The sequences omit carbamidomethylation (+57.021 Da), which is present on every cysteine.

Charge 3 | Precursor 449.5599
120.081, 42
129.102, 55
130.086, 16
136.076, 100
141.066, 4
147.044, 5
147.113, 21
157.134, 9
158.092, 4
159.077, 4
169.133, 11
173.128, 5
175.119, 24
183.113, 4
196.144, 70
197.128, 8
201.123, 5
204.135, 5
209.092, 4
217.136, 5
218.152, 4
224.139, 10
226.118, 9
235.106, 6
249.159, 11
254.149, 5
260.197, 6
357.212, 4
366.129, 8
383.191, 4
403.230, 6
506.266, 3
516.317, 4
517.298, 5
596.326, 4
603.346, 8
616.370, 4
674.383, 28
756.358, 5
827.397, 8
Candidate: YLDKASYDMIK
Match confidence: 99%
Mods: none | Formula: C61H95N13O19S | Calculated monoisotopic mass: 1345.6588 Da | Mass error: -0.7 ppm | Intensity explained: 44% | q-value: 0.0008 | Source protein: Membrane lipoprotein TmpC, putative (TDE_1950, Q73LB5) | Position in protein: 285-295 | Species: Treponema denticola | Measured neutral mass: 1345.658 Da | Stretches of unproven order: Y1-K4, S6-Y7, D8-M9
Annotation:
- y1-H2O+, 129.10
- y1-NH3+, 130.09
- immonium Y, 136.08
- y1+, 147.11
- a2+, 249.16
- y2+, 260.20
- int. LDK, 357.21
- int. SYD, 366.13
- y4+, 506.27
- y6+, 756.36
- y7+, 827.40

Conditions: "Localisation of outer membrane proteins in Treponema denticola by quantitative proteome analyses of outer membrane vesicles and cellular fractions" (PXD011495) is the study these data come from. The sample originates from Treponema denticola ATCC 35405. Digestion of the proteins employed trypsin. Acquisition was done on Q Exactive.